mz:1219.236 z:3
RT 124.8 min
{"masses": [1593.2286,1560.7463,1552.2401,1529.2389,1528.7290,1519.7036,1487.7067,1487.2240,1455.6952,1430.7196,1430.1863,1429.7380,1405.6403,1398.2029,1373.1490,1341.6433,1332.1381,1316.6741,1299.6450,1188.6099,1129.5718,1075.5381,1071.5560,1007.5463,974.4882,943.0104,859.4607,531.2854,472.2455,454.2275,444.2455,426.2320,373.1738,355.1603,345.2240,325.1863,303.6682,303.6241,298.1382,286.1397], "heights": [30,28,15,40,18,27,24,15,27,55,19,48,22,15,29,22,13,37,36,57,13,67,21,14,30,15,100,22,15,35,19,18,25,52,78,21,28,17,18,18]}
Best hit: GVESVFDIM(ox)EM(ox)EDEERNALLQLTDSQIADVAR, probability 90%
Mods: oxidation on M9 and oxidation on M11; Cleavages seen: 12 of 31; Protein: U5 small nuclear ribonucleoprotein 200 kDa helicase (SNRNP200, O75643); Residues: 1978-2009; Organism: Homo sapiens; Stretches of unproven order: G1-E3, F6-D13, E14-L19, S25-I27, A28-D29, V30-R32
Fragment assignments: 345.2240: y3 | 531.2854: y5 | 859.4607: y8 | 974.4882: y9 | 1075.5381: y10 | 1188.6099: y11 | 1316.6741: y12 | 1429.7380: y13 | 1071.5560: y19^2+ | 286.1397: b3 | 373.1738: b4 | 472.2455: b5 | 1299.6450: y12-NH3 | 355.1603: b4-H2O | 454.2275: b5-H2O | 444.2455: a5

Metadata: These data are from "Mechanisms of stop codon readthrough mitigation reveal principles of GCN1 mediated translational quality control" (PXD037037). Species listed for the study: Caenorhabditis elegans and Homo sapiens. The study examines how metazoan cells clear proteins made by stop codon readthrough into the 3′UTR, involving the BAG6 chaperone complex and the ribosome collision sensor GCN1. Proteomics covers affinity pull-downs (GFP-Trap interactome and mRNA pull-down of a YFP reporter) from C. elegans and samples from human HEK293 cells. Digestion of the proteins employed trypsin. Mass spectrometer Q Exactive HF, fragmentation HCD.